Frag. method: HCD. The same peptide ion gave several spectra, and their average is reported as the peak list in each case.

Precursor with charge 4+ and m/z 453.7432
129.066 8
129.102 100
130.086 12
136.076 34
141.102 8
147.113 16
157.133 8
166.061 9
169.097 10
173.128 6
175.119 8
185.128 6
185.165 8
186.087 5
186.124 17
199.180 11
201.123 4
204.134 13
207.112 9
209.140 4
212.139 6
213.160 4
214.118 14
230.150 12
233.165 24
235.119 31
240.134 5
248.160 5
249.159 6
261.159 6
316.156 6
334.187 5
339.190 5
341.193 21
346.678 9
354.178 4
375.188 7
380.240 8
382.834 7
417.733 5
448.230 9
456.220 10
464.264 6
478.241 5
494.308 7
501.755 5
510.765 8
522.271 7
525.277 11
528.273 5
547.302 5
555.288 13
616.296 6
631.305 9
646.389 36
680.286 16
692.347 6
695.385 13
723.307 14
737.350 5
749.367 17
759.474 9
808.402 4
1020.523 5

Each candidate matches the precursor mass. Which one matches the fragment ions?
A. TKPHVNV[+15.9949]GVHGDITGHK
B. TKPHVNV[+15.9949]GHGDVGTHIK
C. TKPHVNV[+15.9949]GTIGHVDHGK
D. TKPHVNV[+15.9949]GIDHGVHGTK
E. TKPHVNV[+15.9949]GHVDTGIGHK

Choose C, TKPHVNV[+15.9949]GTIGHVDHGK. The b and y ion matches total 8 for A, 8 for B, 15 for C, 9 for D and 8 for E.

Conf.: 99%
Fragment annotation: 129.102: y1-H2O | 341.193: y3 | 186.124: y2-H2O | 749.367: y7 | 147.113: y1 | 204.134: y2 | 555.288: y5 | 130.086: y1-NH3 | 230.150: b2 | 456.220: y4 | 346.678: y6(2+) | 448.230: internal-PHVN | 510.765: y10(2+) | 375.188: y7(2+) | 212.139: b2-H2O | 692.347: y6 | 464.264: b4 | 1020.523: y10 | 528.273: y15(3+) | 339.190: b6(2+) | 334.187: internal-PHV | 501.755: y10-H2O(2+)